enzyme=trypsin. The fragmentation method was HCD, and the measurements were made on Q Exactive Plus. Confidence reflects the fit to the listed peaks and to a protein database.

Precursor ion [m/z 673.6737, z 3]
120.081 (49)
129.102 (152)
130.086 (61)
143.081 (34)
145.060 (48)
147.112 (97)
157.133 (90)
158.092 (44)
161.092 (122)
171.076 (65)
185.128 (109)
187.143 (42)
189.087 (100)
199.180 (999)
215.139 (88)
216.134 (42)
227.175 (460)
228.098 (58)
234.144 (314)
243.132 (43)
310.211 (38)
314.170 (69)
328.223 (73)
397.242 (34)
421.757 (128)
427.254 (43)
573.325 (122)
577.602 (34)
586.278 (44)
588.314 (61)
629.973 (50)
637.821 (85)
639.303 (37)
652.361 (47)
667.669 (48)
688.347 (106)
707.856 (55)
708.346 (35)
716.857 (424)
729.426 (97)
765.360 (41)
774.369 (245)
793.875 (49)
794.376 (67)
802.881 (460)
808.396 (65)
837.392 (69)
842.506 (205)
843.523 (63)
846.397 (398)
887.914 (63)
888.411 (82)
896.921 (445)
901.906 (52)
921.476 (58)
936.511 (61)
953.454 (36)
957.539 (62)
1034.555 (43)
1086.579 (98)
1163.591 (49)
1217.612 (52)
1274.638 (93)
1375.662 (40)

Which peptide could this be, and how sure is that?
1. LLTSGN(deam)GTGMEDIRPLESK, 99%

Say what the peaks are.
129.10 → y1-H2O
130.09 → y1-NH3
145.06 → SG internal
147.11 → y1
161.09 → TS-CO internal
171.08 → TS-H2O internal
187.14 → LT-CO internal
189.09 → TS internal
199.18 → a2
215.14 → LT internal
216.13 → y2-H2O
227.18 → b2
234.14 → y2
243.13 → LE internal
310.21 → b3-H2O
328.22 → b3
397.24 → b4-H2O
421.76 → y7++
573.33 → y5
637.82 → y11++
667.67 → precursor-H2O+++
688.35 → y12++
707.86 → y13-H2O++
708.35 → y13-NH3++
716.86 → y13++
729.43 → y6
765.36 → y14-H2O++
774.37 → y14++
793.88 → y15-H2O++
794.38 → y15-H2O++ 13C
802.88 → y15++
837.39 → y16-H2O++
842.51 → y7
846.40 → y16++
887.91 → y17-H2O++
888.41 → y17-NH3++
896.92 → y17++
953.45 → y18++
957.54 → y8
1086.58 → y9
1217.61 → y10
1274.64 → y11

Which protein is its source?
ZF-HD dimerization-type domain-containing protein (AXG93_669s1030, A0A176WCI8), residues 29 to 47.

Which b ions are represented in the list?
b2 and b3.

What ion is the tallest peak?
mz=199.180; ion=a2; description=the first 2 residues (LL), charge 1+, minus CO

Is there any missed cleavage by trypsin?
No, none.